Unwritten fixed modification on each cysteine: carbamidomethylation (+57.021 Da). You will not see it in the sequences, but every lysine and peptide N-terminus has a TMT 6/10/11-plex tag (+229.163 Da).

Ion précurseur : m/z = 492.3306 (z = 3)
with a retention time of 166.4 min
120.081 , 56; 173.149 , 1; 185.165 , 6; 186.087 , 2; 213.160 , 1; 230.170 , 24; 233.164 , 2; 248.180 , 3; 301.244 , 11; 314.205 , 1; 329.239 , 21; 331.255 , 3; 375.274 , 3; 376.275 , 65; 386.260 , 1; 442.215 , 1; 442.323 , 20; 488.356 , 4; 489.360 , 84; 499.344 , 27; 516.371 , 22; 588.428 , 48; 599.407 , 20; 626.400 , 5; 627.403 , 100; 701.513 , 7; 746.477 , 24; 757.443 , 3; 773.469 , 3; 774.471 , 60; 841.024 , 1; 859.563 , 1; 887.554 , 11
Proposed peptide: VLGQFLVLK
ID confidence: very strong, 99%
Modifications: only the fixed ones | Chemical formula: C66[13C]8H125N13[15N]2O15 | Error: +0.7 ppm | Explained intensity: 92% | Cleavages seen: 8 of 8 | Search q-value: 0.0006 | Protein's organism: Homo sapiens | Measured neutral mass: 1473.970 Da | Specificity: one end was not made by the enzyme
Fragment ions: y(1) 376.275 | y(2) 489.360 | y(3) 588.428 | y(4) 701.513 | b(1) 329.239 | b(2) 442.323 | b(3) 499.344 | b(4) 627.403 | b(5) 774.471 | b(6) 887.554 | b(5)-NH3 757.443 | a(1) 301.244 | a(4) 599.407 | a(5) 746.477 | a(6) 859.563 | internal LV-CO 185.165 | internal GQ 186.087 | internal LV 213.160 | immonium F 120.081 | tag ion 230.170

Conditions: Sample origin: Homo sapiens. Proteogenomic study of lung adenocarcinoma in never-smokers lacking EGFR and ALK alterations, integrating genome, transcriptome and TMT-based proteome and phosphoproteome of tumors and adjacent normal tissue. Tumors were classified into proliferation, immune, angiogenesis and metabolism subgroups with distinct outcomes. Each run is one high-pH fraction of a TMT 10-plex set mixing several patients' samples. Cryo-pulverized tissue lysed in 8 M urea, reduced, alkylated, LysC/trypsin digested, TMT 10-plex labelled, high-pH reversed-phase fractionated (24 fractions), nanoLC C18 50 cm, 180 min gradient, Q Exactive DDA HCD. Sample conditions: material: lung tissue; clinical group: never-smoker lung adenocarcinoma without EGFR or ALK alteration; extract: tryptic peptides, high-pH reversed-phase fraction, global proteome; fraction: 10. The peptides come from proteins digested with trypsin. The measurements used Q Exactive as the mass spectrometer and HCD for fragmentation.